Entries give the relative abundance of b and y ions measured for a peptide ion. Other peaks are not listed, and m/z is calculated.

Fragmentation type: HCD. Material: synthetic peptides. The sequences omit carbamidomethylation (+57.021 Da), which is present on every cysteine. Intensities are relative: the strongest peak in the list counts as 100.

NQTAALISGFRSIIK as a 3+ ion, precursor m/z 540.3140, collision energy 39
```text
#1 147.113 (34) [y1]
#2 243.109 (25) [b2]
#3 260.197 (12) [y2]
#4 344.156 (3) [b3]
#5 454.272 (20) [y8²⁺]
#6 460.313 (2) [y4]
#7 510.814 (29) [y9²⁺]
#8 567.356 (12) [y10²⁺]
#9 602.874 (13) [y11²⁺]
#10 616.414 (2) [y5]
#11 638.393 (9) [y12²⁺]
#12 688.917 (2) [y13²⁺]
#13 820.504 (26) [y7]
#14 907.536 (100) [y8]
#15 1020.620 (43) [y9]
#16 1133.704 (12) [y10]
#17 1204.741 (8) [y11]
```

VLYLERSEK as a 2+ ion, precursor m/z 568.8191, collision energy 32
```text
#1 147.113 (11) [y1]
#2 213.160 (44) [b2]
#3 276.155 (2) [y2]
#4 363.187 (2) [y3]
#5 376.223 (10) [b3]
#6 381.211 (2) [y6²⁺]
#7 462.743 (54) [y7²⁺]
#8 489.307 (1) [b4]
#9 495.766 (1) [b8²⁺]
#10 519.285 (48) [y8²⁺]
#11 519.289 (48) [y4]
#12 618.350 (1) [b5]
#13 648.331 (22) [y5]
#14 761.415 (40) [y6]
#15 774.451 (1) [b6]
#16 924.479 (100) [y7]
#17 990.525 (7) [b8]
#18 1037.563 (12) [y8]
```

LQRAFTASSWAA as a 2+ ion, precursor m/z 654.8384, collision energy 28
```text
#1 161.092 (40) [y2]
#2 242.150 (6) [b2]
#3 347.171 (13) [y3]
#4 394.724 (3) [b7²⁺]
#5 398.251 (5) [b3]
#6 438.240 (7) [b8²⁺]
#7 469.288 (4) [b4]
#8 481.756 (11) [b9²⁺]
#9 521.235 (3) [y5]
#10 574.796 (21) [b10²⁺]
#11 610.315 (23) [b11²⁺]
#12 616.357 (15) [b5]
#13 693.320 (4) [y7]
#14 717.404 (14) [b6]
#15 788.441 (26) [b7]
#16 875.473 (32) [b8]
#17 962.505 (100) [b9]
#18 1148.585 (40) [b10]
```

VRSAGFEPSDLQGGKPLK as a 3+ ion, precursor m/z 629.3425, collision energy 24
```text
#1 147.113 (10) [y1]
#2 256.177 (1) [b2]
#3 300.197 (2) [y6²⁺]
#4 309.672 (2) [b6²⁺]
#5 343.209 (1) [b3]
#6 357.250 (20) [y3]
#7 364.227 (8) [y7²⁺]
#8 374.193 (11) [b7²⁺]
#9 414.246 (2) [b4]
#10 420.769 (17) [y8²⁺]
#11 422.719 (6) [b8²⁺]
#12 466.235 (3) [b9²⁺]
#13 471.267 (4) [b5]
#14 478.282 (9) [y9²⁺]
#15 485.345 (3) [y4]
#16 521.798 (1) [y10²⁺]
#17 523.749 (24) [b10²⁺]
#18 542.366 (7) [y5]
#19 570.325 (93) [y11²⁺]
#20 580.291 (15) [b11²⁺]
#21 599.388 (55) [y6]
#22 618.336 (27) [b6]
#23 634.846 (4) [y12²⁺]
#24 644.320 (16) [b12²⁺]
#25 672.831 (7) [b13²⁺]
#26 727.446 (34) [y7]
#27 747.378 (100) [b7]
#28 765.389 (11) [b15²⁺]
#29 813.915 (2) [b16²⁺]
#30 815.925 (2) [y16²⁺]
#31 840.530 (9) [y8]
#32 870.457 (17) [b17²⁺]
#33 931.463 (5) [b9]
#34 955.557 (11) [y9]
#35 1042.589 (6) [y10]
#36 1046.490 (31) [b10]
#37 1139.642 (16) [y11]
#38 1159.574 (12) [b11]
#39 1287.633 (4) [b12]
```

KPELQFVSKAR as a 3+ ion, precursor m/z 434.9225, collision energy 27
```text
#1 175.119 (4) [y1]
#2 187.629 (1) [y3²⁺]
#3 226.155 (4) [b2]
#4 231.145 (7) [y4²⁺]
#5 246.156 (6) [y2]
#6 280.679 (6) [y5²⁺]
#7 298.674 (6) [b5²⁺]
#8 354.214 (4) [y6²⁺]
#9 355.198 (1) [b3]
#10 372.208 (2) [b6²⁺]
#11 374.251 (8) [y3]
#12 418.243 (2) [y7²⁺]
#13 421.742 (1) [b7²⁺]
#14 461.283 (81) [y4]
#15 465.258 (1) [b8²⁺]
#16 468.282 (5) [b4]
#17 474.785 (8) [y8²⁺]
#18 539.306 (10) [y9²⁺]
#19 560.352 (24) [y5]
#20 564.824 (1) [b10²⁺]
#21 587.833 (100) [y10²⁺]
#22 596.340 (24) [b5]
#23 707.420 (18) [y6]
#24 743.409 (26) [b6]
#25 835.478 (7) [y7]
#26 842.477 (2) [b7]
#27 929.509 (1) [b8]
#28 948.562 (7) [y8]
#29 1077.605 (2) [y9]
```

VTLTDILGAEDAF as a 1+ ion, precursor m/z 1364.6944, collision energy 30
```text
#1 166.086 (6) [y1]
#2 201.123 (31) [b2]
#3 237.123 (4) [y2]
#4 314.207 (18) [b3]
#5 352.150 (2) [y3]
#6 415.255 (40) [b4]
#7 481.193 (3) [y4]
#8 530.282 (100) [b5]
#9 552.230 (2) [y5]
#10 609.251 (2) [y6]
#11 643.366 (50) [b6]
#12 722.336 (12) [y7]
#13 756.450 (12) [b7]
#14 813.472 (8) [b8]
#15 884.509 (5) [b9]
#16 1128.578 (2) [b11]
```

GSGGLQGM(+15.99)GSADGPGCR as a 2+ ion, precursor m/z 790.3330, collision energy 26
```text
#1 175.119 (12) [y1]
#2 259.104 (12) [b4]
#3 335.150 (7) [y2]
#4 372.188 (26) [b5]
#5 392.171 (4) [y3]
#6 489.224 (25) [y4]
#7 500.246 (27) [b6]
#8 546.245 (74) [y5]
#9 557.268 (8) [b7]
#10 604.743 (31) [y12²⁺]
#11 661.272 (45) [y6]
#12 661.285 (45) [y13²⁺]
#13 689.796 (10) [y14²⁺]
#14 704.303 (14) [b8]
#15 718.306 (31) [y15²⁺]
#16 732.309 (26) [y7]
#17 761.325 (5) [b9]
#18 819.341 (16) [y8]
#19 848.357 (7) [b10]
#20 876.363 (61) [y9]
#21 919.394 (7) [b11]
#22 1023.398 (21) [y10]
#23 1034.421 (20) [b12]
#24 1080.420 (100) [y11]
#25 1208.478 (31) [y12]
```

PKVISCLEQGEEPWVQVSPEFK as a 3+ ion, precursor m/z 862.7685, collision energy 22
```text
#1 147.113 (3) [y1]
#2 226.155 (5) [b2]
#3 294.181 (9) [y2]
#4 325.223 (3) [b3]
#5 417.721 (2) [y7²⁺]
#6 423.224 (1) [y3]
#7 438.307 (10) [b4]
#8 464.252 (2) [b8²⁺]
#9 467.256 (3) [y8²⁺]
#10 520.277 (27) [y4]
#11 525.340 (3) [b5]
#12 528.281 (4) [b9²⁺]
#13 556.792 (3) [b10²⁺]
#14 560.295 (1) [y9²⁺]
#15 607.309 (39) [y5]
#16 608.822 (100) [y10²⁺]
#17 621.313 (16) [b11²⁺]
#18 673.343 (8) [y11²⁺]
#19 685.370 (2) [b6]
#20 685.835 (65) [b12²⁺]
#21 706.377 (19) [y6]
#22 734.361 (14) [b13²⁺]
#23 766.375 (1) [y13²⁺]
#24 798.454 (5) [b7]
#25 827.401 (17) [b14²⁺]
#26 830.404 (6) [y14²⁺]
#27 834.436 (45) [y7]
#28 876.935 (22) [b15²⁺]
#29 894.926 (1) [y15²⁺]
#30 927.497 (9) [b8]
#31 933.504 (22) [y8]
#32 940.964 (12) [b16²⁺]
#33 990.498 (10) [b17²⁺]
#34 1034.014 (9) [b18²⁺]
#35 1055.555 (6) [b9]
#36 1074.999 (1) [y18²⁺]
#37 1112.577 (2) [b10]
#38 1119.583 (7) [y9]
#39 1147.062 (4) [b20²⁺]
#40 1216.636 (39) [y10]
#41 1241.620 (7) [b11]
#42 1345.679 (5) [y11]
#43 1370.662 (32) [b12]
#44 1474.721 (1) [y12]
#45 1531.743 (3) [y13]
#46 1653.794 (1) [b14]
#47 1752.863 (1) [b15]
```

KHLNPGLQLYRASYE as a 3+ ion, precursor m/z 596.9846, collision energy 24
```text
#1 148.060 (63) [y1]
#2 266.161 (7) [b2]
#3 295.674 (2) [b5²⁺]
#4 311.124 (37) [y2]
#5 324.185 (34) [b6²⁺]
#6 379.245 (14) [b3]
#7 380.727 (66) [b7²⁺]
#8 394.682 (4) [y6²⁺]
#9 398.156 (3) [y3]
#10 444.756 (100) [b8²⁺]
#11 451.224 (14) [y7²⁺]
#12 469.193 (5) [y4]
#13 493.288 (18) [b4]
#14 501.298 (54) [b9²⁺]
#15 515.254 (15) [y8²⁺]
#16 571.796 (4) [y9²⁺]
#17 582.830 (8) [b10²⁺]
#18 625.294 (20) [y5]
#19 647.362 (32) [b6]
#20 648.833 (33) [y11²⁺]
#21 660.880 (14) [b11²⁺]
#22 696.399 (16) [b12²⁺]
#23 705.854 (7) [y12²⁺]
#24 739.915 (83) [b13²⁺]
#25 760.446 (47) [b7]
#26 788.357 (93) [y6]
#27 821.447 (71) [b14²⁺]
#28 830.926 (3) [y14²⁺]
#29 888.505 (24) [b8]
#30 901.441 (81) [y7]
#31 1001.589 (2) [b9]
#32 1029.500 (38) [y8]
#33 1142.584 (3) [y9]
```

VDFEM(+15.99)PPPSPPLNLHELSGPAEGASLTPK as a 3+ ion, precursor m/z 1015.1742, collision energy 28
```text
#1 147.113 (1) [y1]
#2 215.103 (3) [b2]
#3 244.166 (9) [y2]
#4 345.213 (4) [y3]
#5 362.171 (5) [b3]
#6 491.214 (16) [b4]
#7 545.329 (2) [y5]
#8 638.249 (30) [b5]
#9 673.388 (3) [y7]
#10 735.302 (4) [b6]
#11 747.383 (2) [y15²⁺]
#12 908.932 (1) [b16²⁺]
#13 966.015 (2) [y19²⁺]
#14 970.520 (4) [y10]
#15 1014.542 (21) [y20²⁺]
#16 1027.542 (5) [y11]
#17 1058.058 (2) [y21²⁺]
#18 1106.584 (14) [y22²⁺]
#19 1114.574 (6) [y12]
#20 1155.110 (31) [y23²⁺]
#21 1203.637 (100) [y24²⁺]
#22 1227.658 (4) [y13]
#23 1277.155 (4) [y25²⁺]
#24 1356.701 (3) [y14]
#25 1493.759 (2) [y15]
```

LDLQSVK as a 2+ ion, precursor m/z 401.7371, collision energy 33
```text
#1 147.113 (36) [y1]
#2 229.118 (35) [b2]
#3 246.181 (11) [y2]
#4 333.213 (34) [y3]
#5 461.272 (17) [y4]
#6 574.356 (60) [y5]
#7 689.383 (100) [y6]
```

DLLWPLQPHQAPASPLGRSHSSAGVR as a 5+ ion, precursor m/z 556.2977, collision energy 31
```text
#1 175.119 (10) [y1]
#2 229.118 (81) [b2]
#3 342.202 (36) [b3]
#4 402.246 (2) [y4]
#5 408.558 (18) [y12³⁺]
#6 437.569 (4) [y13³⁺]
#7 461.248 (2) [y14³⁺]
#8 478.755 (3) [y9²⁺]
#9 489.278 (3) [y5]
#10 493.599 (35) [y15³⁺]
#11 507.265 (9) [y10²⁺]
#12 517.278 (3) [y16³⁺]
#13 528.282 (15) [b4]
#14 563.807 (58) [y11²⁺]
#15 576.310 (4) [y6]
#16 605.650 (18) [y18³⁺]
#17 612.334 (53) [y12²⁺]
#18 638.001 (32) [y19³⁺]
#19 650.346 (2) [b11²⁺]
#20 655.850 (31) [y13²⁺]
#21 680.688 (10) [y20³⁺]
#22 691.368 (17) [y14²⁺]
#23 713.369 (2) [y7]
#24 718.382 (13) [y21³⁺]
#25 739.895 (100) [y15²⁺]
#26 750.733 (60) [y22³⁺]
#27 763.734 (4) [b21³⁺]
#28 775.413 (33) [y16²⁺]
#29 839.443 (15) [y17²⁺]
#30 907.972 (4) [y18²⁺]
#31 956.498 (17) [y19²⁺]
#32 956.502 (17) [y9]
```

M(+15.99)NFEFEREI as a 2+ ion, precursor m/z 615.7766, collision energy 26
```text
#1 132.102 (6) [y1]
#2 262.086 (55) [b2]
#3 409.154 (29) [b3]
#4 417.246 (27) [y3]
#5 538.197 (9) [b4]
#6 546.288 (20) [y4]
#7 550.229 (20) [b8²⁺]
#8 693.357 (71) [y5]
#9 822.399 (100) [y6]
#10 969.468 (77) [y7]
#11 1083.510 (13) [y8]
```